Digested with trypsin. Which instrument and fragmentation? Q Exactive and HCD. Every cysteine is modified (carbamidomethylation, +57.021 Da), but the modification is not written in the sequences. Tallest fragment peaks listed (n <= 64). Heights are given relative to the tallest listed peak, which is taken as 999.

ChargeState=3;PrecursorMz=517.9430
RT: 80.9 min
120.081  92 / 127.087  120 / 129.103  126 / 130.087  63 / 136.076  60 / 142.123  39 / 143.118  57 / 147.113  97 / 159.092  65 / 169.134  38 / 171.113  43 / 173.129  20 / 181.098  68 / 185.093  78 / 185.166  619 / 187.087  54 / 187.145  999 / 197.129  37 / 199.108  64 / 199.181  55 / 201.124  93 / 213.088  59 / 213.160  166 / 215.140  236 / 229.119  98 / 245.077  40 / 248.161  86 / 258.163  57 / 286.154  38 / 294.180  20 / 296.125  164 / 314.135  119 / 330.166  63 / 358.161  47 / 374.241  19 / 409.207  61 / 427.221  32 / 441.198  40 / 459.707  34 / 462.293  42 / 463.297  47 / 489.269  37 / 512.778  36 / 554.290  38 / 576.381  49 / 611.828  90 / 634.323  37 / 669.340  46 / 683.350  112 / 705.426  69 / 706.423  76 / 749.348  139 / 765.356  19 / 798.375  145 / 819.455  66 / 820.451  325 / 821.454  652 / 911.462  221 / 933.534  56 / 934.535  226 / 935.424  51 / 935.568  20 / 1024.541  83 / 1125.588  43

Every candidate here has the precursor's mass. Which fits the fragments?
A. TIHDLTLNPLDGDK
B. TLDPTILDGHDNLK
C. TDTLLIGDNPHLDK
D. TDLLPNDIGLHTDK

B, i.e. TLDPTILDGHDNLK. In terms of matched b and y ions, the counts are 3 for A, 14 for B, 1 for C and 3 for D.

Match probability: 99%
Interpreted peaks:
mz,ion
147.113,y1
374.241,y3
489.269,y4
683.350,y6
798.375,y7
911.462,y8
1024.541,y9
512.778,y9²⁺
1125.588,y10
611.828,y11²⁺
669.340,y12²⁺
215.140,b2
330.166,b3
427.221,b4
129.103,y1-H2O
130.087,y1-NH3
554.290,y10-H2O²⁺
197.129,b2-H2O
409.207,b4-H2O
187.145,a2
296.125,internal DPT-H2O
314.135,internal DPT